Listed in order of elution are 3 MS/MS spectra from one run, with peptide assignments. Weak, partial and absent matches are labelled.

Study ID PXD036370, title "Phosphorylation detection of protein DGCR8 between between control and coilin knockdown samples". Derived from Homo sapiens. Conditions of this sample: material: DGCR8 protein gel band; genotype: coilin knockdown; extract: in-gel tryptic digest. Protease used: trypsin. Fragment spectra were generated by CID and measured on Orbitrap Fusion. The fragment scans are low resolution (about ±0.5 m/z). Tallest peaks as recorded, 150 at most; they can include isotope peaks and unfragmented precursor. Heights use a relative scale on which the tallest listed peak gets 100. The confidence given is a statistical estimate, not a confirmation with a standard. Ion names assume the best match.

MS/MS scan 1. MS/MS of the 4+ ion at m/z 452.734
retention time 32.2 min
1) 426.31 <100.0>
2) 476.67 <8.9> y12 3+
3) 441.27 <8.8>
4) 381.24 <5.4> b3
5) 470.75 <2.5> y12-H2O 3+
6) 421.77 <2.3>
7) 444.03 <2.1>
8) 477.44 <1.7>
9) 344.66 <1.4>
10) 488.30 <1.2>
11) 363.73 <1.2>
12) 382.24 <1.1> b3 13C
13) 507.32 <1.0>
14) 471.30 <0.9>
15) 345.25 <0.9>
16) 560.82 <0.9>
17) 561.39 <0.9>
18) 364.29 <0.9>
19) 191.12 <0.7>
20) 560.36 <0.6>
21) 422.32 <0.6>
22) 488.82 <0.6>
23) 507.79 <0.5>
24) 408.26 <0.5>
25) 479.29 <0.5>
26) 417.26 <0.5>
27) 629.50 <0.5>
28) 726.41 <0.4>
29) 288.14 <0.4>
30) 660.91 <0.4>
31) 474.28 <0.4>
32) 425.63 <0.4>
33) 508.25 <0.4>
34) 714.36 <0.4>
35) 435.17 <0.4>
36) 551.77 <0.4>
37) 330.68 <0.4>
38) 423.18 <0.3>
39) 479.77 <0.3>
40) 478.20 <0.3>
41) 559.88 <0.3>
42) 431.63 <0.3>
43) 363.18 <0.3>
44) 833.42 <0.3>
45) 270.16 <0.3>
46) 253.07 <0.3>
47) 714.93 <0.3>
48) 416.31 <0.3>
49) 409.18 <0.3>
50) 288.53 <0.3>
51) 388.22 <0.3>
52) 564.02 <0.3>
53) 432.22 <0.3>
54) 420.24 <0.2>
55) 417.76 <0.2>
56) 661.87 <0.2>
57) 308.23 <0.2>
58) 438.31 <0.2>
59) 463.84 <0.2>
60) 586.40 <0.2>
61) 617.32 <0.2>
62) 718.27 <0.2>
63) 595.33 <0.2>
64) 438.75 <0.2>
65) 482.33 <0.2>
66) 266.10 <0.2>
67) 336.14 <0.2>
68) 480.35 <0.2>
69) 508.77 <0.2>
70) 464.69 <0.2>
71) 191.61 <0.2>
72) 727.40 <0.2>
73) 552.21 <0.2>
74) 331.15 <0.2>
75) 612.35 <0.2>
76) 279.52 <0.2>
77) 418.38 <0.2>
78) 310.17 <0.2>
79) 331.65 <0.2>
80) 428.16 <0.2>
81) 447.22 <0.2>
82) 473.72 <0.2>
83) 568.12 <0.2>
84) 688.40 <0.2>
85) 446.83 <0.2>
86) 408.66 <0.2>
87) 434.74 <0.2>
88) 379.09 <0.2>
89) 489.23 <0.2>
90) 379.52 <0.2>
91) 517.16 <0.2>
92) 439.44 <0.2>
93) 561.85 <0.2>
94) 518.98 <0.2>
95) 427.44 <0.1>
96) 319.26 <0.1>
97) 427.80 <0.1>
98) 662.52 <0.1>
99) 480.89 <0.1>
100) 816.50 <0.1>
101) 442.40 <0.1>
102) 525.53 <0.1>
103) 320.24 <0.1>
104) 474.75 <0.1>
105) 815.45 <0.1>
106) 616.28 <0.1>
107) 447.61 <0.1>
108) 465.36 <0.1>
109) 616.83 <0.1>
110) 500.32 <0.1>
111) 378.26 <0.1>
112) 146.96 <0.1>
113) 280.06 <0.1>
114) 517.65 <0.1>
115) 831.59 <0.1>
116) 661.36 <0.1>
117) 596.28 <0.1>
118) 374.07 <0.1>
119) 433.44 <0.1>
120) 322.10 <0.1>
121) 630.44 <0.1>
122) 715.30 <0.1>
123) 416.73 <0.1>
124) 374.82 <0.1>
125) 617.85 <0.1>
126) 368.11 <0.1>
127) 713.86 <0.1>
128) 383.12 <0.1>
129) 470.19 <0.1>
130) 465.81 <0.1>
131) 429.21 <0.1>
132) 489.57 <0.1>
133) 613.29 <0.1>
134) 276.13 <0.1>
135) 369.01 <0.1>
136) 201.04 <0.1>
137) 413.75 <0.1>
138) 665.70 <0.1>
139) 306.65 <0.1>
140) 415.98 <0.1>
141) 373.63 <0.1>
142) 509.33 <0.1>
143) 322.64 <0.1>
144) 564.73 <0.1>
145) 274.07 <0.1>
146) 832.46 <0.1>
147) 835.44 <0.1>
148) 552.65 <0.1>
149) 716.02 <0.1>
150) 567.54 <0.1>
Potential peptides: {"KHDPPLSSIPC(cam)LH(ox)YK": 0.25, "KHDPPLSSIP(ox)C(cam)LHYK": 0.10}

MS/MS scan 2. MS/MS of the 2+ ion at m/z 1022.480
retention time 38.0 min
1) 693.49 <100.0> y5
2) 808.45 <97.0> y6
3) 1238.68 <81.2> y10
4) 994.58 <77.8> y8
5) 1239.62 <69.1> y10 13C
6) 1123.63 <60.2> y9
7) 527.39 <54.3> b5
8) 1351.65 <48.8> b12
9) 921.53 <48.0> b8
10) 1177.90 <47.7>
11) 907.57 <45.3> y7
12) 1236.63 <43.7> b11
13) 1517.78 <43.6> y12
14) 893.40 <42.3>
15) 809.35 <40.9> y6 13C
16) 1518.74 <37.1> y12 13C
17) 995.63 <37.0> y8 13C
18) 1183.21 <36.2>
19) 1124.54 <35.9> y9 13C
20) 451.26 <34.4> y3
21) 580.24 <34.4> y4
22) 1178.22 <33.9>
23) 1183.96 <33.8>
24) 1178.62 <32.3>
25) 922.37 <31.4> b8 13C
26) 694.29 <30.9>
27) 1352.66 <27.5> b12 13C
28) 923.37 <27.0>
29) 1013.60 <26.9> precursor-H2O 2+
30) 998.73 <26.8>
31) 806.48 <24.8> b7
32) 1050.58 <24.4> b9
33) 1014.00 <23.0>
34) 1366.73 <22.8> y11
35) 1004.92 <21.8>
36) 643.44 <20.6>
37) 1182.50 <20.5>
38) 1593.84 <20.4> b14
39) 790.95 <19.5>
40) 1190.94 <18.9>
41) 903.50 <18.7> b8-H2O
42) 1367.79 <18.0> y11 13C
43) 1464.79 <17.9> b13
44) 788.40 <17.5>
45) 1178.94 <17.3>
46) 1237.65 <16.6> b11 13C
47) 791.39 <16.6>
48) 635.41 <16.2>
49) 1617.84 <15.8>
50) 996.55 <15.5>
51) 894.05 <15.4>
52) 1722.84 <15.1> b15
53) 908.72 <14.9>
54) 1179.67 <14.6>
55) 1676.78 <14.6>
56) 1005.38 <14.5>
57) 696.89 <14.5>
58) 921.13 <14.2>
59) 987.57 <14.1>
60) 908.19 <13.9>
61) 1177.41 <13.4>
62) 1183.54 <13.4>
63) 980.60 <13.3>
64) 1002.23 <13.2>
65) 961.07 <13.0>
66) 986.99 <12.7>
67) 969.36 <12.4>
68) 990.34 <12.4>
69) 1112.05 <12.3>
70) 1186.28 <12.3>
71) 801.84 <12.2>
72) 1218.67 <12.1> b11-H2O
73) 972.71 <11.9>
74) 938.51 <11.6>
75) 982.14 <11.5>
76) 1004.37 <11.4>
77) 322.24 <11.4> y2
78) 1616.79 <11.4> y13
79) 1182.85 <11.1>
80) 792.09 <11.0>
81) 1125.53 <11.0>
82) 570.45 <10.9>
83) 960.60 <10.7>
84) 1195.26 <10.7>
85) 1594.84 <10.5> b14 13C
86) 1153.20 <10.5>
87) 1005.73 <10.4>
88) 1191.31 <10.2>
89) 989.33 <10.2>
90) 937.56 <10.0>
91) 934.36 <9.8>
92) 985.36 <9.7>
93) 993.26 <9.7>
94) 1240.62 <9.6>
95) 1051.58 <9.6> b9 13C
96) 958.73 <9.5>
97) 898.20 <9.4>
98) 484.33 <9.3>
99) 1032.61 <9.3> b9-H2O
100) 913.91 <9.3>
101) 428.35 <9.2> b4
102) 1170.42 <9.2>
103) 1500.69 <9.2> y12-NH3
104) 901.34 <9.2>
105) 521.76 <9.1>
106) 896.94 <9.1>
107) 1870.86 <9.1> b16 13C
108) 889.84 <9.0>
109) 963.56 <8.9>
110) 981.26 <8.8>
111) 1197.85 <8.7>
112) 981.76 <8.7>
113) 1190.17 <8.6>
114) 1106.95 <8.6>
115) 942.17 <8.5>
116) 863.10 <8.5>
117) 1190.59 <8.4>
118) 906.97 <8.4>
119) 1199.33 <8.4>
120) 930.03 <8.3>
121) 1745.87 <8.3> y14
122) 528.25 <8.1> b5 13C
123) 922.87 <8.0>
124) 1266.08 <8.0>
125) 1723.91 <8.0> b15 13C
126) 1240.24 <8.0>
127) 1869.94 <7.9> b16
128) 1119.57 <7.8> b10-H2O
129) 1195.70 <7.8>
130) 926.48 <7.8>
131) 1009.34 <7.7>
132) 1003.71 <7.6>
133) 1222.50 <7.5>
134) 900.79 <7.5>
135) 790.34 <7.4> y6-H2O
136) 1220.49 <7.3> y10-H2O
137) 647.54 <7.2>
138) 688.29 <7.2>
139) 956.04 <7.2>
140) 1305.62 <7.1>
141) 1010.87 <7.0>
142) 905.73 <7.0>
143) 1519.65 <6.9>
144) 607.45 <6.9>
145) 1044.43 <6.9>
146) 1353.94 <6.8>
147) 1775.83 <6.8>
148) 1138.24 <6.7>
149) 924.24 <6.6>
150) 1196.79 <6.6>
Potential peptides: {"AKVEVC(triox)KDESVDLEEFR": 0.85}
Mods: trioxidation on C6; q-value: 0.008; Species: Homo sapiens

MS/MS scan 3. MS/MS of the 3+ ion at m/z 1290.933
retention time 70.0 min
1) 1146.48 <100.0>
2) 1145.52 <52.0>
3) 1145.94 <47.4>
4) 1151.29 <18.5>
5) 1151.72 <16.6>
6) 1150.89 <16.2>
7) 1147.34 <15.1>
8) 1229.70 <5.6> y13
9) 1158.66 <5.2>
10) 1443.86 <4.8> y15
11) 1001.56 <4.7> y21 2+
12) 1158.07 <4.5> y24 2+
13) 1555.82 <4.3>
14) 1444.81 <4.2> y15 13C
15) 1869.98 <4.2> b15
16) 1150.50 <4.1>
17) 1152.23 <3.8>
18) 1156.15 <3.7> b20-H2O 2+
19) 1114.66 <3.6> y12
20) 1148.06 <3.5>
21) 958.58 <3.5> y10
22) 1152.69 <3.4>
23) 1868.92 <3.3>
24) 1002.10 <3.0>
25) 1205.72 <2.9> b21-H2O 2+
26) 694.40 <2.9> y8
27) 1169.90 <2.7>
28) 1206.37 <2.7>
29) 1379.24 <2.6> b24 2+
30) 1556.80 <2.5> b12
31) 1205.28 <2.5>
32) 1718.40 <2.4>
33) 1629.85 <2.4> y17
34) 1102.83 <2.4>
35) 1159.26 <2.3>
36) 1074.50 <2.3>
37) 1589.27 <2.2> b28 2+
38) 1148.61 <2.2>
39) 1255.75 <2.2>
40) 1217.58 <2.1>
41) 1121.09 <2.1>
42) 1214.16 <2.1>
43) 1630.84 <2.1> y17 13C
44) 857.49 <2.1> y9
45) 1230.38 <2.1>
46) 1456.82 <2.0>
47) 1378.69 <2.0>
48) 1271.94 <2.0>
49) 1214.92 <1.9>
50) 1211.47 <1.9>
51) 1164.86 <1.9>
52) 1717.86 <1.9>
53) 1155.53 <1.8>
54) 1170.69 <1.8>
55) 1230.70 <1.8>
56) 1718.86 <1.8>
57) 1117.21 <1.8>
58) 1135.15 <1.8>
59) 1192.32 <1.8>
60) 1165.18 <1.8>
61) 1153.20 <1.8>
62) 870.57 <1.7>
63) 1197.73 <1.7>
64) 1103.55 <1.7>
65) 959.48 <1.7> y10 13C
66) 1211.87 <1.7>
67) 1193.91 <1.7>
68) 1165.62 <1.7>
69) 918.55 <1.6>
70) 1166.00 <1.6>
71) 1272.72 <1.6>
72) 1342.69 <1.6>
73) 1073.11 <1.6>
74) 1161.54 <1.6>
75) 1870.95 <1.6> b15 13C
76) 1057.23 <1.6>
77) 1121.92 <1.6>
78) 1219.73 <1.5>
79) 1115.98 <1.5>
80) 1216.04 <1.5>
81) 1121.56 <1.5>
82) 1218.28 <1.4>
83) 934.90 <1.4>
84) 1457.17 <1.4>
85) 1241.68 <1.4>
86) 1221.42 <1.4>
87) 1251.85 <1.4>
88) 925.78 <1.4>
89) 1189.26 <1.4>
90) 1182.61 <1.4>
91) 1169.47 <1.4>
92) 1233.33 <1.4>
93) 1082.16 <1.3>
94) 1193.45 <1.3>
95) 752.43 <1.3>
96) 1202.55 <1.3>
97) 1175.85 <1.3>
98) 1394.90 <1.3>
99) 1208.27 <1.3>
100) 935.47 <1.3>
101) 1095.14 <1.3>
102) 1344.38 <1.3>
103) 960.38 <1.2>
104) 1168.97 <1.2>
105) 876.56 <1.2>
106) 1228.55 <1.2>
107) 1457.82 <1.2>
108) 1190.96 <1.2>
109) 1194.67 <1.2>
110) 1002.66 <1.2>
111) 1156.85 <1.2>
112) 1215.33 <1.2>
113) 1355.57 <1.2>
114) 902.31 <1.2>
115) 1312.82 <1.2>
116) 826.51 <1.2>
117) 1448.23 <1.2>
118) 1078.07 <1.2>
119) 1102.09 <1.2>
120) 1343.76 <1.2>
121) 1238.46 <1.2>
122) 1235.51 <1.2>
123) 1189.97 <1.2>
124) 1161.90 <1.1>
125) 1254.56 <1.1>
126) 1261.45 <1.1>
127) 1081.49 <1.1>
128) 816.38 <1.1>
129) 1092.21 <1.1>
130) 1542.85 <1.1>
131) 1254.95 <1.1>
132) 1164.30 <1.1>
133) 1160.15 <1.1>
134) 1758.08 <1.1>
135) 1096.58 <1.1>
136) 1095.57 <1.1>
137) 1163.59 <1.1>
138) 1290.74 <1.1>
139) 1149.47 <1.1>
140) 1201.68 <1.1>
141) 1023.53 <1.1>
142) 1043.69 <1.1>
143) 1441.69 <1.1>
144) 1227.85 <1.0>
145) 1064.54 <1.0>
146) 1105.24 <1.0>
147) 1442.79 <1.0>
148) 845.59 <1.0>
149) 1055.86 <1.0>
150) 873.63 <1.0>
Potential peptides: {"VRPVYNFFEC(cam)EN(deam)PSEPFGASVTIDGVTYGSGTASSK": 0.45, "VRPVYN(deam)FFEC(cam)ENPSEPFGASVTIDGVTYGSGTASSK": 0.30}